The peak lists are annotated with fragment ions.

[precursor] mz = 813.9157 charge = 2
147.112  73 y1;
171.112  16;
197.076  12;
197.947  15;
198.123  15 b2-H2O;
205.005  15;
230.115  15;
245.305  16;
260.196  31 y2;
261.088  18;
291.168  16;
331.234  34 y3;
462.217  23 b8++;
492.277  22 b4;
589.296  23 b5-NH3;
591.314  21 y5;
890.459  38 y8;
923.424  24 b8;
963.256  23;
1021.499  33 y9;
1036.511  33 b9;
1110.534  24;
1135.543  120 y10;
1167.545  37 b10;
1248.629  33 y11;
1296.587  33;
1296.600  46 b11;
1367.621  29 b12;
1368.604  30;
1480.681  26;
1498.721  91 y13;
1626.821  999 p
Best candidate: KSYLNMDAIMEAIK
Reliability: almost certain, 99%
PTMs: none | Calculated mass: 1625.8157 Da | Share of listed intensity explained: 87% | Bond coverage: 11 of 13 | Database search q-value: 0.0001 | From protein: Propionyl-CoA carboxylase alpha chain, mitochondrial (PCCA, P05165) | Position in protein: 119-132 | Organism: Homo sapiens | Precursor neutral mass: 1625.817 Da | Peptide ends: one end was not made by the enzyme | Residues whose order the peaks leave open: S2-Y3, D7-A8

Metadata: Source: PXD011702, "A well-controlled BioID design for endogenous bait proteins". Taxon: Homo sapiens. Sample conditions: strain: HCT116; material: cells; treatment: doxorubicin and biotin; dose: doxorubicin 1 µM; biotin 50 µM; time: 24 h; medium: McCoy's 5A with dialyzed FBS; extract: streptavidin enrichment of biotinylated proteins. Proteins were digested with trypsin. These spectra were measured on Q Exactive. Where isotope peaks gave a fragment's charge, it was converted to its singly charged m/z.